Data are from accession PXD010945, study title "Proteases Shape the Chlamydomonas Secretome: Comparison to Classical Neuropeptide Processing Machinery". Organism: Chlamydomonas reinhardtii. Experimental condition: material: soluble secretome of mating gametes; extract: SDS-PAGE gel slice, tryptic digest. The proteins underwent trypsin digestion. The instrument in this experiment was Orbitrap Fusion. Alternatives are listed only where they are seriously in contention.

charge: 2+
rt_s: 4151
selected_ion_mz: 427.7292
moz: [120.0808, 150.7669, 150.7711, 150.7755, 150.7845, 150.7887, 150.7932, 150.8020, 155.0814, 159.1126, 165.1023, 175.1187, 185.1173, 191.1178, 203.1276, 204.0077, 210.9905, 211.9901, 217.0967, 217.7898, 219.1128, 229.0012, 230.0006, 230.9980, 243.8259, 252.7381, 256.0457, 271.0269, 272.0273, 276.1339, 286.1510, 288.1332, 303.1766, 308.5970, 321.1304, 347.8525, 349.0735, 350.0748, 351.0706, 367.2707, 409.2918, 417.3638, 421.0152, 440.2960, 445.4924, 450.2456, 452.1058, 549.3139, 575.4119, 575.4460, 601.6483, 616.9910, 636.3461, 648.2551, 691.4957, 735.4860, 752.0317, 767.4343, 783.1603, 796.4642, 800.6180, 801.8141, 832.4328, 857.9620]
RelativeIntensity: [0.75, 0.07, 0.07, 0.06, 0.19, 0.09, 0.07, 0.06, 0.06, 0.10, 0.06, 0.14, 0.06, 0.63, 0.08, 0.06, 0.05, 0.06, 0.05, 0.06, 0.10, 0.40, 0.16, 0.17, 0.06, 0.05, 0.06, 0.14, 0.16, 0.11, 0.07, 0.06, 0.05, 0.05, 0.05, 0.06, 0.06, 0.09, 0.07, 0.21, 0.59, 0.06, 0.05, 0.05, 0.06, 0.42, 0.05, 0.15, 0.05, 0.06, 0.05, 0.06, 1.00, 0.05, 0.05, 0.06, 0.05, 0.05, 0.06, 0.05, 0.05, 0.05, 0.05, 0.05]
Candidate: AFSVFQR [confident]
Mods: none | Formula: C40H59N11O10 | Calculated mass: 853.4446 Da | Cleavages seen: 5 of 6 | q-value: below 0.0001 | From protein: aspartate kinase (CHLRE_10g458500v5, A0A2K3DBP3) | Residues: 497-503 | Species: Chlamydomonas reinhardtii | Observed mass: 853.444 Da
Explained peaks: 175.12 = y(1), 303.18 = y(2), 450.25 = y(3), 549.31 = y(4), 636.35 = y(5), 219.11 = b(2), 286.15 = y(2)-NH3, 288.13 = b(3)-H2O, 191.12 = a(2), 276.13 = internal-FQ, 120.08 = immonium F